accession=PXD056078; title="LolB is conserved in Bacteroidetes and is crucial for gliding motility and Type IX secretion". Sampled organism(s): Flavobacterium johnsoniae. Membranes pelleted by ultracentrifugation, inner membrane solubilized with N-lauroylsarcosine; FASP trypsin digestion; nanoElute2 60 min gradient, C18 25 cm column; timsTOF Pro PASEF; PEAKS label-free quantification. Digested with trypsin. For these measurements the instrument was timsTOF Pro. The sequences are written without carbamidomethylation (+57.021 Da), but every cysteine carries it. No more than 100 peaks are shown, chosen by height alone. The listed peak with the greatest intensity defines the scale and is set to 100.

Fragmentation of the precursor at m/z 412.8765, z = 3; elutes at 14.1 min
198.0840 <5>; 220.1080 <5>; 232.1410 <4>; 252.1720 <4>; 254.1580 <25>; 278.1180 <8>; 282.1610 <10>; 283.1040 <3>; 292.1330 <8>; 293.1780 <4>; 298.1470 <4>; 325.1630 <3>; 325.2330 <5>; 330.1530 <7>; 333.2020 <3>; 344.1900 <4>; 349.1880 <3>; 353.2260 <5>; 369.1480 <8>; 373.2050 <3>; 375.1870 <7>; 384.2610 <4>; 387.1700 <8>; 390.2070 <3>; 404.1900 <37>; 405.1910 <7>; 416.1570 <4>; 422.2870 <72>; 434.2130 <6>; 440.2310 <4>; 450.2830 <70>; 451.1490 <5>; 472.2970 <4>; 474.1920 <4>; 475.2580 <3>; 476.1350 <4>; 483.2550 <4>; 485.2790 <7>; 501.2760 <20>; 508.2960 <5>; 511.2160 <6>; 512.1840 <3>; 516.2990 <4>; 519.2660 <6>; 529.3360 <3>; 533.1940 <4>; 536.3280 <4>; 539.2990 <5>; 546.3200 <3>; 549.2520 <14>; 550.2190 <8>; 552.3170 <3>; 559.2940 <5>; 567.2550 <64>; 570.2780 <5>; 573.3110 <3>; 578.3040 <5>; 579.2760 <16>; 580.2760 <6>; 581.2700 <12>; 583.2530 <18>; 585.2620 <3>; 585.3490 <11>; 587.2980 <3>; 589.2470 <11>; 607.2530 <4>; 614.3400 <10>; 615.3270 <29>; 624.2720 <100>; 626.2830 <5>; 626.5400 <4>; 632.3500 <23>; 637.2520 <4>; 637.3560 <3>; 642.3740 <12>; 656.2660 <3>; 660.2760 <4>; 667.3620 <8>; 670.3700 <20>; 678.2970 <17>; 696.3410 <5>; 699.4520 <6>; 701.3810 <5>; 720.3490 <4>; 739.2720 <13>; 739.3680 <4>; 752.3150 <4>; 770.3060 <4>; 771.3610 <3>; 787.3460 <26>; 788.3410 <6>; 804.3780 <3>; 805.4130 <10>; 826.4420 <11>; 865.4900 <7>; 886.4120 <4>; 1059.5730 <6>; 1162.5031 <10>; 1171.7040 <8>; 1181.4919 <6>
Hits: {"PRPVYGYNDR": "99%"}
Mods: none | Calculated mass: 1235.6047 Da | Explained intensity: 48% | Cleavages seen: 7 of 9 | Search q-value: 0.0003 | Organism: Flavobacterium johnsoniae | Measured neutral mass: 1235.608 Da | Order not fixed by the main ion series: N8-R10
What each peak is: y3 +NDR 404.1900; y4 +Y 567.2550; y5 +G 624.2720; y6 +Y 787.3460; y7 +V 886.4120; y9^2+ +RP 570.2780; b2 +PR 254.1580; b4 +PV 450.2830; b6 +YG 670.3700; y3-NH3 387.1700; y4-H2O 549.2520; y4-NH3 550.2190; y5-NH3 607.2530; y6-NH3 770.3060; b3-H2O 333.2020; a4 422.2870; a6 642.3740; int(PVYGY) 580.2760; y3 isotope 405.1910